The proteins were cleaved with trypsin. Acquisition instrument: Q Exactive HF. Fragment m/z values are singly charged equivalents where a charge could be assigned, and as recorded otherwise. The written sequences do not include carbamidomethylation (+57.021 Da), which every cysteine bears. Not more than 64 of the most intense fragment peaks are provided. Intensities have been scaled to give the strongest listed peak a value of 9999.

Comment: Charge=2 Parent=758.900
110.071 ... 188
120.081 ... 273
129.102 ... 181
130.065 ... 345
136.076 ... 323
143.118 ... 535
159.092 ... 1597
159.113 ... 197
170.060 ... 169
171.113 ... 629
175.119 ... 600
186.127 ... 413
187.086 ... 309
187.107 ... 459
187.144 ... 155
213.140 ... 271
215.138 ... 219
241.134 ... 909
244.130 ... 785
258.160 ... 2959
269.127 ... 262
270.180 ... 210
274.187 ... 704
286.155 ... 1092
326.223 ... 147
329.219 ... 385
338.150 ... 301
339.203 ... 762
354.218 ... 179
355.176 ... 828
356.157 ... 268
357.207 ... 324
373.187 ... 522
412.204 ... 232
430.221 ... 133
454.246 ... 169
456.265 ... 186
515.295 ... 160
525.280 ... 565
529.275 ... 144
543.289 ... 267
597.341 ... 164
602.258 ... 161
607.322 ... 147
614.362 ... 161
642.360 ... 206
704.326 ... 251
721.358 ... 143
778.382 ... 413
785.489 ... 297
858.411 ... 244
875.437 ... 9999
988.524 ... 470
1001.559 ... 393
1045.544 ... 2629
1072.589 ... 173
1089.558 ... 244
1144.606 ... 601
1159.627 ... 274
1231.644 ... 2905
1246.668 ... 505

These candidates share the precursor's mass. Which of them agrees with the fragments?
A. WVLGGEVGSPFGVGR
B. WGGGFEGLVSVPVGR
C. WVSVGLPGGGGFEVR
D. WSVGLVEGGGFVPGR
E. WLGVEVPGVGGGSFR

WVSVGLPGGGGFEVR, labeled C. Matched b and y fragment ions: 4 for A, 4 for B, 14 for C, 7 for D and 2 for E.

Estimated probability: 99%
Fragment matches: 875.437 (y9); 258.160 (a2); 1231.644 (y13); 1045.544 (y11); 159.092 (Imm-W); 286.155 (b2); 355.176 (b3-18); 244.130 (internal SVG); 274.187 (y2); 171.113 (internal GL); 1144.606 (y12); 175.119 (y1); 143.118 (internal GL-28); 373.187 (b3); 988.524 (y10); 187.107 (internal VS); 778.382 (y8); 120.081 (Imm-F); 858.411 (y9-17); 270.180 (internal VGL); 642.360 (b6); 159.113 (internal VS-28); 454.246 (b4-18); 614.362 (a6); 607.322 (y5); 529.275 (b5); 721.358 (y7)